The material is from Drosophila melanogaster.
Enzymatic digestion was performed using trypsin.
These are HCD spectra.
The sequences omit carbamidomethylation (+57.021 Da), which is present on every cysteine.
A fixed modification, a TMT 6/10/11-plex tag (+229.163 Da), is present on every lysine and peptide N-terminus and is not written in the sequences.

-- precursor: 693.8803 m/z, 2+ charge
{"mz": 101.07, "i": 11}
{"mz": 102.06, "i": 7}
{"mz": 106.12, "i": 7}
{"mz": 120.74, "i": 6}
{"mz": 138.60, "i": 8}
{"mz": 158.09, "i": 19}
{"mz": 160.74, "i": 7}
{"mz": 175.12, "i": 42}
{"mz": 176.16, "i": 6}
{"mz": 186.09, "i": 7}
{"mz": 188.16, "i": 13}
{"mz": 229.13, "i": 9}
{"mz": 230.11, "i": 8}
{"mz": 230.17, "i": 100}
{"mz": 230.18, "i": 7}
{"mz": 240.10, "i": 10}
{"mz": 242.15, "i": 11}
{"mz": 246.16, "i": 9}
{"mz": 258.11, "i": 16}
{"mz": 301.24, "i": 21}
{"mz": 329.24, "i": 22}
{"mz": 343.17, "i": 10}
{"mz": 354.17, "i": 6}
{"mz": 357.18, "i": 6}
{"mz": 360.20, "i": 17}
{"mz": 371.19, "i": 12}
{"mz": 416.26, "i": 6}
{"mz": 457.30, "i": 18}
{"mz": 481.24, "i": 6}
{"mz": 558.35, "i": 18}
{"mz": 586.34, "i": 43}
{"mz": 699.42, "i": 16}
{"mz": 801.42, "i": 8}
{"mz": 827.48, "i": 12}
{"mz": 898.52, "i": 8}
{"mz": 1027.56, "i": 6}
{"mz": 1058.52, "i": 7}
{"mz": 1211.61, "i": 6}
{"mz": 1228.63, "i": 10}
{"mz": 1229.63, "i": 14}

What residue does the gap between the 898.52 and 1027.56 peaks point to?
Between the peaks lies a gap of 129.04, matching glutamate (E), for which the residue mass is 129.04.

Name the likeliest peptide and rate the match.
VQELQAENAR, probability 99%

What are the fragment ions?
230.17: tag ion
586.34: b(3)
175.12: y(1)
329.24: b(1)
301.24: a(1)
158.09: y(1)-NH3
457.30: b(2)
558.35: a(3)
360.20: y(3)
258.11: internal-QE
699.42: b(4)
371.19: internal-QEL
827.48: b(5)
101.07: imm. Q
242.15: internal-LQ
343.17: y(3)-NH3
240.10: internal-QE-H2O
246.16: y(2)
229.13: y(2)-NH3
801.42: y(7)
898.52: b(6)
230.11: internal-QE-CO
186.09: internal-NA
102.06: imm. E
1058.52: y(9)
1027.56: b(7)

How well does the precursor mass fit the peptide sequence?
Error -0.4 ppm vs. calculated m/z 693.8806.